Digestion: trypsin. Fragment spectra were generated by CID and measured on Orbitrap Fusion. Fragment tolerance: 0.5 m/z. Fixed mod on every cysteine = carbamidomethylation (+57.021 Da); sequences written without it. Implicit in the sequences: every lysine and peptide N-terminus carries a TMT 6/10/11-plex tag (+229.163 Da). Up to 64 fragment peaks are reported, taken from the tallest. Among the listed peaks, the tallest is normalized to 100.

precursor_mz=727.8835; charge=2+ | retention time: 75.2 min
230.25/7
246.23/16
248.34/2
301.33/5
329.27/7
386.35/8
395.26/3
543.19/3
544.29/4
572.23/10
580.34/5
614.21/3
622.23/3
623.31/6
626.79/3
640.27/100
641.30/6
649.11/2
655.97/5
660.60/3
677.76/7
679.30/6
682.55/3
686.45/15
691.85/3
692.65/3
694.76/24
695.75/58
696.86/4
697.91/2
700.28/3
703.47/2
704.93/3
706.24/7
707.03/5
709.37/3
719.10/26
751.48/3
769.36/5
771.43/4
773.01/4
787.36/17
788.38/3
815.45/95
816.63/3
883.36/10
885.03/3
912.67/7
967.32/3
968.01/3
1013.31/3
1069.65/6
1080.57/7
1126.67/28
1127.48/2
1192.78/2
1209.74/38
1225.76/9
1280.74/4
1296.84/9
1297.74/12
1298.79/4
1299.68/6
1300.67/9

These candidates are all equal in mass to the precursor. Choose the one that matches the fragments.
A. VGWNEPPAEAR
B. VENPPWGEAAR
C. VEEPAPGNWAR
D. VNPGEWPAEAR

Result: A, VGWNEPPAEAR.

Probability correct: 0.99
Peak assignments: {"246.23": "y2", "301.33": "a1", "329.27": "b1", "386.35": "b2", "544.29": "a3", "572.23": "b3", "623.31": "y6-NH3", "640.27": "y6", "641.30": "y6 M+1", "686.45": "b4", "719.10": "p-H2O^2", "751.48": "y7-H2O", "769.36": "y7", "787.36": "a5", "815.45": "b5", "816.63": "b5 M+1", "883.36": "y8", "912.67": "b6", "1069.65": "y9", "1080.57": "b8", "1126.67": "y10", "1127.48": "y10 M+1", "1192.78": "b9-NH3", "1209.74": "b9", "1280.74": "b10"}